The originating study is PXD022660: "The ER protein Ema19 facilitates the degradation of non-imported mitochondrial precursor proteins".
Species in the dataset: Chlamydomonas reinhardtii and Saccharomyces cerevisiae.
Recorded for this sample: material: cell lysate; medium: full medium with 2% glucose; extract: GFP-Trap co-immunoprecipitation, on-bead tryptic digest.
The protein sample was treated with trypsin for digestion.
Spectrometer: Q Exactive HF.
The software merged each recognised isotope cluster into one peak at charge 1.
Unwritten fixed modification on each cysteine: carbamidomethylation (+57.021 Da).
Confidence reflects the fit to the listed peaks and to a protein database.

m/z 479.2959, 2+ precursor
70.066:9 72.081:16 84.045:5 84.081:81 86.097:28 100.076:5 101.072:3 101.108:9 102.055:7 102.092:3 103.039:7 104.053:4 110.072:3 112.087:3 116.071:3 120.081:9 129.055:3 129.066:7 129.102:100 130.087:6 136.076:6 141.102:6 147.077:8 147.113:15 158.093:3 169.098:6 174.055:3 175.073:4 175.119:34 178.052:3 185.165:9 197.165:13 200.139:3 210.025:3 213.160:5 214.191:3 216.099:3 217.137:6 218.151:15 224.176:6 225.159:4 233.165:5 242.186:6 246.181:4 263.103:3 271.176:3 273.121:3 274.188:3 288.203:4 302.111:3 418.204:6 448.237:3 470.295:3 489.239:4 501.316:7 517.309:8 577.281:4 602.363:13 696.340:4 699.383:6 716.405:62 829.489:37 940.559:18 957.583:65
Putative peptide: KLNTNVIR
ID confidence: 99%
Molecular formula: C41H76N14O12; Error: +0.6 ppm; Intensity explained: 53%; Backbone bonds with an ion: 6 of 7; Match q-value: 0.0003; Organism: Saccharomyces cerevisiae; Residues whose order the peaks leave open: N5-V6
Peaks accounted for: K-NH3 immonium = 84.081, prec = 957.583, y6 = 716.405, y7 = 829.489, y1 = 175.119, L/I immonium = 86.097, V immonium = 72.081, y5 = 602.363, a1 = 101.108, y4 = 501.316, b2 = 242.186, b2-H2O = 224.176, y6-NH3 = 699.383, b2-NH3 = 225.159, y2 = 288.203, y1-NH3 = 158.093, prec-H2O^2+ = 470.295, a2 = 214.191, y2-NH3 = 271.176, R-NH3 immonium = 112.087